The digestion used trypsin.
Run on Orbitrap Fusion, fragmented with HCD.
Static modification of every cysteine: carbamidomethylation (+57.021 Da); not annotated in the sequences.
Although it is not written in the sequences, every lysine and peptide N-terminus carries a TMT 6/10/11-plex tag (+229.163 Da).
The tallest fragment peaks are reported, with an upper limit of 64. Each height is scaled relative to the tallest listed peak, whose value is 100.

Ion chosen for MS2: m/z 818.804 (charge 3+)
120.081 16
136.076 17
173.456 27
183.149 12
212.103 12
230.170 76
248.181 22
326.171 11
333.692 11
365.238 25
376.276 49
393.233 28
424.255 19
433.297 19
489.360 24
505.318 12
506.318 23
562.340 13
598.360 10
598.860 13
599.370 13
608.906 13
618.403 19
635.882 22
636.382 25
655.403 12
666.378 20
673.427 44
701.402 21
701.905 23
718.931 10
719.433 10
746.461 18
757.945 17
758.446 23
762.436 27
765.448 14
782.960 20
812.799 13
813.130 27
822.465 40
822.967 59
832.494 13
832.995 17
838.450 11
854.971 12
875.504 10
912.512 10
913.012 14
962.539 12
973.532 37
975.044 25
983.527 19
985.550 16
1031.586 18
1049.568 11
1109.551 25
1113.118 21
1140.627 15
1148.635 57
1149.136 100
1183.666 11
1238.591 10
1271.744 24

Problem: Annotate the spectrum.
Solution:
- y1 +K, 376.276
- y2 +L, 489.360
- y3 +E, 618.403
- y4 +Q, 746.461
- y6²⁺ +IK, 608.906
- y7²⁺ +E, 673.427
- y12²⁺, 975.044
- y13²⁺ +I, 1031.586
- b1 +Y, 393.233
- b2 +I, 506.318
- b7, 1109.551
- b8 +E, 1238.591
- b10²⁺ +IK, 854.971
- b12²⁺ +QE, 983.527
- a1, 365.238
- p-H2O³⁺, 812.799
- p-NH3³⁺, 813.130
- immonium Y, 136.076
- intact tag, 230.170

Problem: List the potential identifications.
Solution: YISQCIDEIKQELK
Confidence in the match: 0.99
Also possible: none close

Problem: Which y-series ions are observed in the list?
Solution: y1, y2, y3, y4, y6, y7, y12 and y13.